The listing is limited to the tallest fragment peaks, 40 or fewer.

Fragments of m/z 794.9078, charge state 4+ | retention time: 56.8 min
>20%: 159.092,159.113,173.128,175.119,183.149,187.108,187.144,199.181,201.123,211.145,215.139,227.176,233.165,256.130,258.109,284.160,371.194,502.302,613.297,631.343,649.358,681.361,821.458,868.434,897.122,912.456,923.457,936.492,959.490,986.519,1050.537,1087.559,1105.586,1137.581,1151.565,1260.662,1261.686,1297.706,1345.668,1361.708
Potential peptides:
#1 VSSTLSSLEGELKGTYYPLTGM[Oxidation]SKEVQQK [90%]
Mods: oxidation on M22; Theoretical neutral mass: 3175.5959 Da; Mass error: +2.0 ppm; Backbone bonds with an ion: 8 of 28
Labelled peaks:
a2 159.11
b2 187.11
b3-H2O 256.13
y4 502.30
y5 631.34
y12-CH4SO^2 649.36
y12^2 681.36
y24^3 897.12
y16^2 923.46
y9 1050.54
y10 1151.57
y12 1361.71

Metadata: Conditions of this sample: organism: Pseudodiploria strigosa; material: coral nubbin (tissue with skeleton). Proteolysis was carried out with trypsin. MS/MS acquired on Orbitrap Fusion Lumos.